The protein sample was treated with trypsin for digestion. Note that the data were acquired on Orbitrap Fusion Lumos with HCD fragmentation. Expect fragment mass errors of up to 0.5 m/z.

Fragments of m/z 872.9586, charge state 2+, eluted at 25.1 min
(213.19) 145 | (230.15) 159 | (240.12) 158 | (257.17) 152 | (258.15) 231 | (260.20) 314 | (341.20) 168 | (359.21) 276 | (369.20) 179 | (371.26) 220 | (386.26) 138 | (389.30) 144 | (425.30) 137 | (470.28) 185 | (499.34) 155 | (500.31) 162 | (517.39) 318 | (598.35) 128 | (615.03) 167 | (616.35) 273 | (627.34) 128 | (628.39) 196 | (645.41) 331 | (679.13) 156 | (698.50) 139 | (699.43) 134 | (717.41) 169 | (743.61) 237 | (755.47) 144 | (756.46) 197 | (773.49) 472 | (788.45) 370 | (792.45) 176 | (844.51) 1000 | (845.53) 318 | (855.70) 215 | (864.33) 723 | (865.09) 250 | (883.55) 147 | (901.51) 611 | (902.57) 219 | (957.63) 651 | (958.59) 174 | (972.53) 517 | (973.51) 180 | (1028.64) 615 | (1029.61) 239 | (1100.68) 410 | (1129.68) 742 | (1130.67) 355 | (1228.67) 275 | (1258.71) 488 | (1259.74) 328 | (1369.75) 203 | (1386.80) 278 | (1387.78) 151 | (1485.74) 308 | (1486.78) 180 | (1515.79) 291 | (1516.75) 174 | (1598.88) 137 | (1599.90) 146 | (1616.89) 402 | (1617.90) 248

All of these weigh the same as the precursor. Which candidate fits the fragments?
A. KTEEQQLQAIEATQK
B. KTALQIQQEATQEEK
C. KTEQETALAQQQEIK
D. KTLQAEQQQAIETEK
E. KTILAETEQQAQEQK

KTEQETALAQQQEIK (C).

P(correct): 99%
Fragment ions:
| m/z | ion |
|---|---|
| 844.51 | y(7) |
| 1129.68 | y(10) |
| 864.33 | precursor-H2O++ |
| 957.63 | y(8) |
| 1028.64 | y(9) |
| 901.51 | b(8) |
| 972.53 | b(9) |
| 1258.71 | y(11) |
| 773.49 | y(6) |
| 1100.68 | b(10) |
| 1616.89 | y(14) |
| 788.45 | b(7) |
| 1130.67 | y(10) 13C |
| 645.41 | y(5) |
| 1259.74 | y(11) 13C |
| 517.39 | y(4) |
| 845.53 | y(7) 13C |
| 260.20 | y(2) |
| 1485.74 | b(13) |
| 1515.79 | y(13) |
| 1386.80 | y(12) |
| 359.21 | b(3) |
| 1228.67 | b(11) |
| 616.35 | b(5) |
| 1617.90 | y(14) 13C |
| 1029.61 | y(9) 13C |
| 743.61 | b(13)++ |
| 371.26 | y(3)-H2O |
| 902.57 | b(8) 13C |
| 1369.75 | y(12)-NH3 |
| 756.46 | y(6)-NH3 |
| 628.39 | y(5)-NH3 |
| 470.28 | b(4)-NH3 |
| 973.51 | b(9) 13C |
| 1486.78 | b(13) 13C |
| 958.59 | y(8) 13C |
| 1516.75 | y(13) 13C |
| 717.41 | b(6) |
| 341.20 | b(3)-H2O |
| 615.03 | b(11)++ |
| 500.31 | y(4)-NH3 |
| 230.15 | b(2) |
| 679.13 | b(12)++ |
| 499.34 | y(4)-H2O |
| 1387.78 | y(12) 13C |
| 883.55 | b(8)-H2O |
| 1599.90 | b(14) 13C |
| 213.19 | b(2)-NH3 |
| 389.30 | y(3) |
| 755.47 | y(6)-H2O |
| 1598.88 | b(14) |
| 598.35 | b(5)-H2O |
| 627.34 | y(5)-H2O |